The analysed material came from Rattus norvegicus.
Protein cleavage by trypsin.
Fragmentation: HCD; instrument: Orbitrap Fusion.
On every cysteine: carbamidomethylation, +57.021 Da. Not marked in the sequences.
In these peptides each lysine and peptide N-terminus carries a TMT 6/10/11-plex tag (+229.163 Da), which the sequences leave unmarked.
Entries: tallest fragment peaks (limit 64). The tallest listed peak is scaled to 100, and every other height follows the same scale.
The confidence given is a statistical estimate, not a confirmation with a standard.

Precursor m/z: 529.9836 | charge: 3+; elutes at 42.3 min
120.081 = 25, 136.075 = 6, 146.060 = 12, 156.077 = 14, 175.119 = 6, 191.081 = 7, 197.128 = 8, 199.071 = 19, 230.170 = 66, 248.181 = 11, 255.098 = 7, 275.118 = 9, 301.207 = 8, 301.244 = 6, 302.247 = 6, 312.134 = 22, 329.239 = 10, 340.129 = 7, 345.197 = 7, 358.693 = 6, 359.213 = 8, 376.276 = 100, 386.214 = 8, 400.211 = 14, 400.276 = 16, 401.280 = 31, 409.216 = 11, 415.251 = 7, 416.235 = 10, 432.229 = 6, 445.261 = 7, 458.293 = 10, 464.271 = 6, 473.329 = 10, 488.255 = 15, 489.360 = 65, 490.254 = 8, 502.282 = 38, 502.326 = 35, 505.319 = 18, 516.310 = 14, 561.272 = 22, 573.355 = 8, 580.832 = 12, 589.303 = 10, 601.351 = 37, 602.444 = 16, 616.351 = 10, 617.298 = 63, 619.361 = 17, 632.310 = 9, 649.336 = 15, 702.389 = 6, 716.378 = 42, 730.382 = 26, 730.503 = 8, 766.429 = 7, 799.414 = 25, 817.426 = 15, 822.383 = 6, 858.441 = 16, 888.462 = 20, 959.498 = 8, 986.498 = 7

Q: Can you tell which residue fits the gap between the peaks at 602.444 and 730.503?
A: Difference 128.059, in line with glutamine (Q) (residue mass 128.059).

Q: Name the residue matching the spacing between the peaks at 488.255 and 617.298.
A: They sit 129.043 apart, and that matches glutamate (E) (residue mass 129.043).

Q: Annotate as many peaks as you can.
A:
mz,ion
376.276,y1
489.360,y2
602.444,y3
730.503,y4
359.213,b1
488.255,b2
617.298,b3
730.382,b4
858.441,b5
986.498,b6
589.303,a3
702.389,a4
230.170,cleaved tag

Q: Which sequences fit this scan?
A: EEELQQILK - confident

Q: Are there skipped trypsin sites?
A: The peptide contains none.